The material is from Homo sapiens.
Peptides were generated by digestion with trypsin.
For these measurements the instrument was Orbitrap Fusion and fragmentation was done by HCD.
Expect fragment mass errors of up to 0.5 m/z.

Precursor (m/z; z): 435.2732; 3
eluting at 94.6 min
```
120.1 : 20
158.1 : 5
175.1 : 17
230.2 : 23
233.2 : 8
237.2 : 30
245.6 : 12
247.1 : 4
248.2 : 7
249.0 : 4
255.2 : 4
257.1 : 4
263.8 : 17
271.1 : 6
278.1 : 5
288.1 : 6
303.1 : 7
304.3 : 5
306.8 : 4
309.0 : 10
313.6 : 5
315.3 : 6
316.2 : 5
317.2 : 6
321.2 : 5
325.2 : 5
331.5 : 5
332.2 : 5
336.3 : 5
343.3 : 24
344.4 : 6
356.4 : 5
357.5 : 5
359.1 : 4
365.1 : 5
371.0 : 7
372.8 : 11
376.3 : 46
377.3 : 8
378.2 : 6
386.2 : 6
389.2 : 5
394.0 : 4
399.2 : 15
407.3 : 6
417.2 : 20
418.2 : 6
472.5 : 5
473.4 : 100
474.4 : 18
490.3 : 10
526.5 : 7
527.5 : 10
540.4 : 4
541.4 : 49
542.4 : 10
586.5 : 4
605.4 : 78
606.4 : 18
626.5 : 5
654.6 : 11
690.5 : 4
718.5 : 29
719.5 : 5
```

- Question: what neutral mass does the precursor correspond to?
  From (m/z − 1.00728) × 3 we get 1302.798 Da.

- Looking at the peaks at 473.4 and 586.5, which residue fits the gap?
  The interval measures 113.1 and matches leucine or isoleucine (L/I), residue mass 113.1.

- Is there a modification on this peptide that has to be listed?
  Yes. What should be reported: a TMT 6/10/11-plex tag on the N-terminus, oxidation on M2 and a TMT 6/10/11-plex tag on K7.

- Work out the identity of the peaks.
  y2 2+ (237.2); a1 (315.3); b1 (343.3); y1 (376.3); y1 isotope (377.3); y2 (473.4); y2 isotope (474.4); b2 (490.3); y3 (586.5); b3 (605.4); b3 isotope (606.4); b4 (718.5); b4 isotope (719.5)

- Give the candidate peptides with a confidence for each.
  (+229.16)-LM(+15.99)DLLPK(+229.16)
How sure: high, 90%
Other candidates: (+229.16)-IM(+15.99)DLLPK(+229.16) (very low, 10%)

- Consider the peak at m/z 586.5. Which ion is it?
  The signal at m/z 586.5 is annotated y3: the last 3 residues (LPK), charge 1+.

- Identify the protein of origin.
  Cleavage and polyadenylation specificity factor subunit 6 (CPSF6, Q16630), residues 140 to 146; number of other genes with the same peptide: 1.